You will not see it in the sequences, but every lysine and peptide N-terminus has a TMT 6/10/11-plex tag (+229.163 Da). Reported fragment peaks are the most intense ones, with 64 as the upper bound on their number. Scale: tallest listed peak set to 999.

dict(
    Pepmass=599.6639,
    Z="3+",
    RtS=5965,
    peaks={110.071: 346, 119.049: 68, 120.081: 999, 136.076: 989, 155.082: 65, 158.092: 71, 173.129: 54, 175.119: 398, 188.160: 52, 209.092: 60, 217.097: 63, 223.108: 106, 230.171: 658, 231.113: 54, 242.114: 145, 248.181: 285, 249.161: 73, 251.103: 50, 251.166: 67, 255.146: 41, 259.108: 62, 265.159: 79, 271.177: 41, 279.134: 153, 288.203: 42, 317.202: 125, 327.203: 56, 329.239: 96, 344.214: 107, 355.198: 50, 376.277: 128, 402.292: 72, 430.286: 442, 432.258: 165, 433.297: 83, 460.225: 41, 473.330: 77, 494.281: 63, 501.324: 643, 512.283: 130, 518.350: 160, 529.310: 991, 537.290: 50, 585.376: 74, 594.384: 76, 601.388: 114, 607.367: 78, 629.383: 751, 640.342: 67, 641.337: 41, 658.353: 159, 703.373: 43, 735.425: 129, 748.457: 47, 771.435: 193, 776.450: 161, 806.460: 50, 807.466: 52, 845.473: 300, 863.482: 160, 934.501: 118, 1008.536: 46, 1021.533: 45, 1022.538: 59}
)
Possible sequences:
#1 SLAQFSYLEPGSIR	99%
Modifications: only the fixed ones
Monoisotopic mass: 1795.9671 Da
Share of listed intensity explained: 75%
Backbone bonds with an ion: 12 of 13
Measured neutral mass: 1795.970 Da
Assigned peaks:
120.081: Imm-F
136.076: Imm-Y
155.082: int. PG
158.092: y1-17
175.119: y1
223.108: int. SY-28
230.171: intact tag
242.114: int. PGS
251.103: int. SY
265.159: y5^2+
271.177: y2-17
288.203: y2
317.202: b1
355.198: int. PGSI
402.292: a2
430.286: b2
432.258: y4
473.330: a3
501.324: b3
512.283: y5-17
529.310: y5
601.388: a4
629.383: b4
640.342: y6-18
658.353: y6
748.457: a5
771.435: y7
776.450: b5
845.473: b6-18
863.482: b6
934.501: y8
1008.536: b7-18
1021.533: y9

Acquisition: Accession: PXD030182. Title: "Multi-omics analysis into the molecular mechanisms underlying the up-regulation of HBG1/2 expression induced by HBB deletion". The analysed material came from Homo sapiens. Conditions of this sample: strain: HUDEP2; material: cells; mixed conditions: wild type and HBB knockout. The protease here was trypsin. Acquired on LTQ Orbitrap with HCD.